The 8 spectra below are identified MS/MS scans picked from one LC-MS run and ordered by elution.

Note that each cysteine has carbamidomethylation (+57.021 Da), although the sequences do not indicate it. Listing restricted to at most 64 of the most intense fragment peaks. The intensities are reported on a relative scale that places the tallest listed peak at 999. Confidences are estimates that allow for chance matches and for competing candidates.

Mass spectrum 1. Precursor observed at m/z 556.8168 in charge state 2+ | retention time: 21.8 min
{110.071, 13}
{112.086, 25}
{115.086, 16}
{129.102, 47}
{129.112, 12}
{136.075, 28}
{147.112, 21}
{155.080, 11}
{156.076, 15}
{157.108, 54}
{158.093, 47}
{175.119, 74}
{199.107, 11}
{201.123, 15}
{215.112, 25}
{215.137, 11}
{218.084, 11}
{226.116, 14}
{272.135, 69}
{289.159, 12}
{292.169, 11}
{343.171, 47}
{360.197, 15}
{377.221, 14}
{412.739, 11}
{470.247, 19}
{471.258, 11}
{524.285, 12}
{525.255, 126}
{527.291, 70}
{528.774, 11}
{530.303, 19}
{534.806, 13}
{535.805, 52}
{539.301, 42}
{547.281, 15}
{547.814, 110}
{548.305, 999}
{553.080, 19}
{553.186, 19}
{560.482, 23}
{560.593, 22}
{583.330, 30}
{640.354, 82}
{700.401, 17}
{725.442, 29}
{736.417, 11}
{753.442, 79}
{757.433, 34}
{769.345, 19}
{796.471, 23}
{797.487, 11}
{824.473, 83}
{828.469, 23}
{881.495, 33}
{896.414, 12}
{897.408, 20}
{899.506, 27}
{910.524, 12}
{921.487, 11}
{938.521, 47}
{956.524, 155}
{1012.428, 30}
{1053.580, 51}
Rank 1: RGAAGGLGLAGGR
Assignment confidence: 99%
Formula: C45H81N19O14; Calculated monoisotopic mass: 1111.6210 Da; Bonds covered: 12 of 12; Stretches of unproven order: none
Peak annotations: 548.305 parent-NH3 2+, 956.524 y12, 547.814 parent-H2O 2+, 824.473 b10, 640.354 b8, 753.442 b9, 175.119 y1, 272.135 y3-NH3, 157.108 y1-H2O, 343.171 y4-NH3, 158.093 y1-NH3, 938.521 b12, 757.433 y9, 881.495 b11, 583.330 b7, 725.442 a9, 899.506 y11, 215.112 y2-NH3, 112.086 R-NH3 immonium, 828.469 y10, 470.247 b6, 530.303 y6, 700.401 y8, 360.197 y4, 377.221 b9 2+, 910.524 a12, 289.159 y3, 129.112 a1, 412.739 b10 2+, 921.487 b12-NH3, 292.169 b7 2+, 736.417 b9-NH3

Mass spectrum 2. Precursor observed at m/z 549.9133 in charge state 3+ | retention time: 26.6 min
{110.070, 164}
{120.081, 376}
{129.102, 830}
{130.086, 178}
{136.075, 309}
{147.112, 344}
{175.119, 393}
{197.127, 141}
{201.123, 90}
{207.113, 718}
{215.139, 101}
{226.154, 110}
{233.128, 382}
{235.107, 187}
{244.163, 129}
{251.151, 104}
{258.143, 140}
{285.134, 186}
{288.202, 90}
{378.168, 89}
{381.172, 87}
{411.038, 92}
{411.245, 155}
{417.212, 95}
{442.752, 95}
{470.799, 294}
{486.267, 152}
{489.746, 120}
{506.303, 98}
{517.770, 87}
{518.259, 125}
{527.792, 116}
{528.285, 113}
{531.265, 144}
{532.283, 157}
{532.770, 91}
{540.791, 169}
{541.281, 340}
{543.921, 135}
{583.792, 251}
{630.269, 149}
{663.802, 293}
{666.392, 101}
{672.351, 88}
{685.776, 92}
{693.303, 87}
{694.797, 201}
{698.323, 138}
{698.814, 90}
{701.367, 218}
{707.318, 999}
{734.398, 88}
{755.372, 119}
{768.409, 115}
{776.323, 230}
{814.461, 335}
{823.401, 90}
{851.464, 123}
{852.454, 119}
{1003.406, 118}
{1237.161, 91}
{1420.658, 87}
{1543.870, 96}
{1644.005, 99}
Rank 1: SFSCYSSFRDHVR
Assignment confidence: 90%
Formula: C71H102N22O22S; Calculated monoisotopic mass: 1646.7260 Da; Bonds covered: 5 of 12; Stretches of unproven order: S1-F2, Y5-D10, H11-V12
Peak annotations: 707.318 y11 2+, 207.113 a2, 175.119 y1, 120.081 F immonium, 136.075 Y immonium, 663.802 y10 2+, 583.792 y9 2+, 235.107 b2, 110.070 H immonium, 411.245 y3

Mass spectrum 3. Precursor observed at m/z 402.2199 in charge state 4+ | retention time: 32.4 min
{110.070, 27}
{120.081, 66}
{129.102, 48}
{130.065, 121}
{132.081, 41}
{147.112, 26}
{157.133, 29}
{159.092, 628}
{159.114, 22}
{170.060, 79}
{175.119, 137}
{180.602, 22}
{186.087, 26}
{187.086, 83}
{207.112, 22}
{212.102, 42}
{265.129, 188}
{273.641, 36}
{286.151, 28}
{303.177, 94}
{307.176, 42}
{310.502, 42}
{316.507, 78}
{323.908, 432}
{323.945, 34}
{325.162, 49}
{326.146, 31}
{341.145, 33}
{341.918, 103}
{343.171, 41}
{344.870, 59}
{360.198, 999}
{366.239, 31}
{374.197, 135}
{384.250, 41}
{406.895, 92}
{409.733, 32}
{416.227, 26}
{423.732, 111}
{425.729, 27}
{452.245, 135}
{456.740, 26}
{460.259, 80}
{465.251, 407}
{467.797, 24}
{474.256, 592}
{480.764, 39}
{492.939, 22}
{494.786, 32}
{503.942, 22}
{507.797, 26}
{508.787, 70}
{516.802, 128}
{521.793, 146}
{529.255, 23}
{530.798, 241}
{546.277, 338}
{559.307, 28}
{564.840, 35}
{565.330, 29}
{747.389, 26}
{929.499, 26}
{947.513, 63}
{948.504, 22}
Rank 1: PNEHLRVTLWGQR
Assignment confidence: 99%
Formula: C71H112N24O19; Calculated monoisotopic mass: 1604.8536 Da; Bonds covered: 10 of 12; Stretches of unproven order: P1-N2, L5-R6
Peak annotations: 360.198 y3, 159.092 W immonium, 474.256 b8 2+, 465.251 b8-H2O 2+, 546.277 y4, 530.798 b9 2+, 265.129 y4-NH3 2+, 521.793 b9-H2O 2+, 175.119 y1, 374.197 b6 2+, 423.732 b7 2+, 303.177 y2, 316.507 b8 3+, 947.513 b8, 212.102 b2, 343.171 y3-NH3, 273.641 y4 2+, 564.840 y9 2+, 341.145 b3, 286.151 y2-NH3, 110.070 H immonium, 929.499 b8-H2O, 416.227 b10 3+, 747.389 b6, 186.087 internal GQ, 529.255 y4-NH3, 180.602 y3 2+

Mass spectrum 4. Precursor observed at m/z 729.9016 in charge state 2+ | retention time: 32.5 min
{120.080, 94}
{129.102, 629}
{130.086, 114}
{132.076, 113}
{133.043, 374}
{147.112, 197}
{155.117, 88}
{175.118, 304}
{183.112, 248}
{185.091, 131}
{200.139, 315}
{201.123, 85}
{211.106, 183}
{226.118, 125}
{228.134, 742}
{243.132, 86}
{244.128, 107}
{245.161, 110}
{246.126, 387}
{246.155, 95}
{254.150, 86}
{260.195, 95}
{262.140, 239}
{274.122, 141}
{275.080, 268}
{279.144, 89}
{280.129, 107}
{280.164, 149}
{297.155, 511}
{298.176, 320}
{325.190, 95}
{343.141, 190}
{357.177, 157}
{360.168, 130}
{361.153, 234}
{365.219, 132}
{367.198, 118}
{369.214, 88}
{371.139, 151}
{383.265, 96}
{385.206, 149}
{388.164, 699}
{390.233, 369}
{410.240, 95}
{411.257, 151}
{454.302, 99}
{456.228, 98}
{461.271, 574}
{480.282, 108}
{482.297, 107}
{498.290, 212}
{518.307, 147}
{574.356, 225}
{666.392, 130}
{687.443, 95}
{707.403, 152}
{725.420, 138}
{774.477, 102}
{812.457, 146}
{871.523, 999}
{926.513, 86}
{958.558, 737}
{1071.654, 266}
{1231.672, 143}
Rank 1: LNCLSPSLIAKDK
Assignment confidence: 99%
Formula: C63H111N17O20S; Calculated monoisotopic mass: 1457.7912 Da; Bonds covered: 11 of 12; Stretches of unproven order: L1-N2
Peak annotations: 871.523 y8, 228.134 b2, 958.558 y9, 388.164 b3, 129.102 y1-H2O, 461.271 y4, 246.126 internal CL-CO, 133.043 C(cam) immonium, 390.233 y3, 298.176 internal LSP, 200.139 a2, 275.080 internal NC, 1071.654 y10, 183.112 internal LS-H2O, 262.140 y2, 361.153 internal CLS, 574.356 y5, 147.112 y1, 343.141 internal CLS-H2O, 211.106 b2-NH3, 371.139 b3-NH3, 385.206 internal LSPS, 280.164 internal LSP-H2O, 1231.672 y11, 274.122 internal CL, 185.091 internal SP, 360.168 a3, 130.086 y1-NH3, 244.128 y2-H2O, 482.297 internal PSLIA, 774.477 y7, 687.443 y6, 201.123 internal LS

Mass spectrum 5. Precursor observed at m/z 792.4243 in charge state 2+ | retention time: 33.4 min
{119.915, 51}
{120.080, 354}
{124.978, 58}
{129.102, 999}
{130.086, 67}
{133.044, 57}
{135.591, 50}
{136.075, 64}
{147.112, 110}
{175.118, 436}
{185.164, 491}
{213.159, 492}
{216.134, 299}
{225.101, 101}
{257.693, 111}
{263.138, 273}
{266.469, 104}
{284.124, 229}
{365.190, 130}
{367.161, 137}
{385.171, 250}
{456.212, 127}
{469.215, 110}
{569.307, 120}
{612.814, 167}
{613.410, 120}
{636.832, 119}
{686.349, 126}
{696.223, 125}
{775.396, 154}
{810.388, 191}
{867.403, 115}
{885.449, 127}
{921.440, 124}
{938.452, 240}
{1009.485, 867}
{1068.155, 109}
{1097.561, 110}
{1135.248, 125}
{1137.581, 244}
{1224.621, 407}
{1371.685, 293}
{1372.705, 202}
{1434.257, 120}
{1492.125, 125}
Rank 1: VLFSKAQTYELER
Assignment confidence: 99%
Formula: C72H114N18O22; Calculated monoisotopic mass: 1582.8355 Da; Bonds covered: 7 of 12; Stretches of unproven order: V1-L2, T8-E12
Peak annotations: 1009.485 y8, 213.159 b2, 185.164 a2, 175.118 y1, 1224.621 y10, 120.080 F immonium, 216.134 internal SK, 1371.685 y11, 1137.581 y9, 938.452 y7, 810.388 y6, 612.814 y10 2+, 686.349 y11 2+, 921.440 y7-NH3, 569.307 y9 2+, 136.075 Y immonium

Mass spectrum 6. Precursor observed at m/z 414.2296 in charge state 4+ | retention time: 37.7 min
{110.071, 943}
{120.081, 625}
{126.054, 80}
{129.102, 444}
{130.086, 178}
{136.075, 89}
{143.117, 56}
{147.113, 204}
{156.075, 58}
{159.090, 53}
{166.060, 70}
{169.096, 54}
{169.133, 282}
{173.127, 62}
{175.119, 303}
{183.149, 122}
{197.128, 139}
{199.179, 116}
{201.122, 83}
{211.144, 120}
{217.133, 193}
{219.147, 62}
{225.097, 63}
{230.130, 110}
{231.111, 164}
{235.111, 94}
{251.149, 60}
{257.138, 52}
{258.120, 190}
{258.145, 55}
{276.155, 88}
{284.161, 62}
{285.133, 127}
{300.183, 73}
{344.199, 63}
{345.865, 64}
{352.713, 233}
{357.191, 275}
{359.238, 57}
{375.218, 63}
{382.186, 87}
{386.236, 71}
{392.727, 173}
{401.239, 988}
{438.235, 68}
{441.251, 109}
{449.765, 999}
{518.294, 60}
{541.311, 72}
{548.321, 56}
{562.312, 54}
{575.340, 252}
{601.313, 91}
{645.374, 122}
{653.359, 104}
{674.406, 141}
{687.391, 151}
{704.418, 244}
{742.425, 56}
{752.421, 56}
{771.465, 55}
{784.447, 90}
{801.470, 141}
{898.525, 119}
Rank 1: QFVPFHPPPLRYR
Assignment confidence: 90%
Formula: C81H116N22O16; Calculated monoisotopic mass: 1652.8940 Da; Bonds covered: 5 of 12; Stretches of unproven order: Q1-F5, P9-Y12
Peak annotations: 449.765 y7 2+, 401.239 y6 2+, 110.071 H immonium, 120.081 F immonium, 175.119 y1, 169.133 internal VP-CO, 357.191 b3-H2O, 704.418 y5, 352.713 y5 2+, 258.120 b2-H2O, 392.727 y6-NH3 2+, 687.391 y5-NH3, 801.470 y6, 197.128 internal VP, 285.133 internal FH, 183.149 internal PL-CO, 211.144 internal PL, 898.525 y7, 441.251 y7-NH3 2+, 601.313 b5-H2O, 784.447 y6-NH3, 136.075 Y immonium, 382.186 internal PFH, 300.183 y7 3+, 345.865 y8 3+, 344.199 y5-NH3 2+, 518.294 y8 2+, 257.138 internal FH-CO

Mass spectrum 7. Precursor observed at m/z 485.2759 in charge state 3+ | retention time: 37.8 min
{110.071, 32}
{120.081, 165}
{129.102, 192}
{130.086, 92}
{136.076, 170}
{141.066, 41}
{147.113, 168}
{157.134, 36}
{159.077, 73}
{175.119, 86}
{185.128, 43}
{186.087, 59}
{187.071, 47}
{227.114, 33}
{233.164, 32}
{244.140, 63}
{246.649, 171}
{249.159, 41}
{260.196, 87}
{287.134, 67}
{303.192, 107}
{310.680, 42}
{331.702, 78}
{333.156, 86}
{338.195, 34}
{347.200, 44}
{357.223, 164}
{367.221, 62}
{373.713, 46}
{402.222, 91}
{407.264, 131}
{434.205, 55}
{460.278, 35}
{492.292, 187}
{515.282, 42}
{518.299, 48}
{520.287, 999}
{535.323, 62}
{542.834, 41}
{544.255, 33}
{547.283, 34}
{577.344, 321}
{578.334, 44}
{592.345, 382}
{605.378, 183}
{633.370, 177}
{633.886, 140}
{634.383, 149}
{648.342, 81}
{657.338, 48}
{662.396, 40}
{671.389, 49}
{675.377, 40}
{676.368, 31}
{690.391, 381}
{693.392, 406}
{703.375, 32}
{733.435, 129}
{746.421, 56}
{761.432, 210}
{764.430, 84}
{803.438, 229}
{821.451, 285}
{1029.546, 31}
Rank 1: SRLYIGATGQFLK
Assignment confidence: 99%
Formula: C67H108N18O18; Calculated monoisotopic mass: 1452.8089 Da; Bonds covered: 11 of 12; Stretches of unproven order: S1-R2
Peak annotations: 520.287 b4, 693.392 y6, 592.345 y5, 690.391 b6, 821.451 y8, 803.438 y8-H2O, 761.432 b7, 129.102 y1-H2O, 492.292 a4, 605.378 a5, 633.370 b5, 136.076 Y immonium, 147.113 y1, 120.081 F immonium, 357.223 b3, 407.264 y3, 733.435 a7, 130.086 y1-NH3, 402.222 y8-H2O 2+, 260.196 y2, 333.156 internal GQF, 764.430 y7, 159.077 internal TG, 287.134 internal TGQ, 244.140 b2, 535.323 y4, 186.087 internal GQ, 746.421 y7-H2O, 434.205 internal TGQF, 518.299 y4-NH3, 373.713 y7-H2O 2+, 347.200 y6 2+, 515.282 b10-H2O 2+, 141.066 internal TG-H2O, 662.396 a6, 675.377 y6-H2O, 338.195 y6-H2O 2+, 227.114 b2-NH3, 676.368 y6-NH3, 1029.546 b10-H2O

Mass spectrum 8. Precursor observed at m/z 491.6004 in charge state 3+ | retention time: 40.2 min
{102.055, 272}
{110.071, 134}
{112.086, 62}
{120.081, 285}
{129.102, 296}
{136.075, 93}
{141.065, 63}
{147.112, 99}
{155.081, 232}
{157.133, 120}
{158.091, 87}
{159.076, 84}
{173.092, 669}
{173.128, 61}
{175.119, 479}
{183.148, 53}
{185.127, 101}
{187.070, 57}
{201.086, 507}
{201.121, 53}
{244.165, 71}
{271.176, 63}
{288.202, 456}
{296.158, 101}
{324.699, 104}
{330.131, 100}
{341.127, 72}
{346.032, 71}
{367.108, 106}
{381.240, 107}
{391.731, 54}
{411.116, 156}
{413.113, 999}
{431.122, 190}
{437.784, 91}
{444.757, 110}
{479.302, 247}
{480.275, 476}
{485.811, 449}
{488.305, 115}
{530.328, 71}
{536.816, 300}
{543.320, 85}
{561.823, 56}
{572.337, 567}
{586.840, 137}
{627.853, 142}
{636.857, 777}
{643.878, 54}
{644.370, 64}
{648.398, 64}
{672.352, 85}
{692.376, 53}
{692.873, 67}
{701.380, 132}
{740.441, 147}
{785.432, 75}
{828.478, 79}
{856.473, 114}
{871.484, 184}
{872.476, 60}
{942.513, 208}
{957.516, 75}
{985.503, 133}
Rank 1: AEEALAMARLELR
Assignment confidence: 99%
Formula: C62H109N19O20S; Calculated monoisotopic mass: 1471.7817 Da; Bonds covered: 9 of 12; Stretches of unproven order: M7-R9, L10-E11
Peak annotations: 636.857 y11 2+, 173.092 a2, 572.337 y10 2+, 201.086 b2, 175.119 y1, 480.275 y8 2+, 288.202 y2, 536.816 y9 2+, 102.055 E immonium, 942.513 y8-NH3, 871.484 y7-NH3, 740.441 y6-NH3, 627.853 y11-H2O 2+, 701.380 y12 2+, 157.133 internal AL-CO, 444.757 y7 2+, 185.127 internal AL, 330.131 b3, 158.091 y1-NH3, 530.328 y4, 692.873 y12-H2O 2+ isotope, 271.176 y2-NH3, 112.086 R-NH3 immonium, 692.376 y12-H2O 2+

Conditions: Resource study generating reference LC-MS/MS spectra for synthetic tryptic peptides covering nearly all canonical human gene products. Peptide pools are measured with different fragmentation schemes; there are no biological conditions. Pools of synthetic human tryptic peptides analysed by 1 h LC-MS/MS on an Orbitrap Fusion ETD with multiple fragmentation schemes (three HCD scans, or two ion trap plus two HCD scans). The spectra were recorded with HCD fragmentation. Origin: chemical peptide synthesis.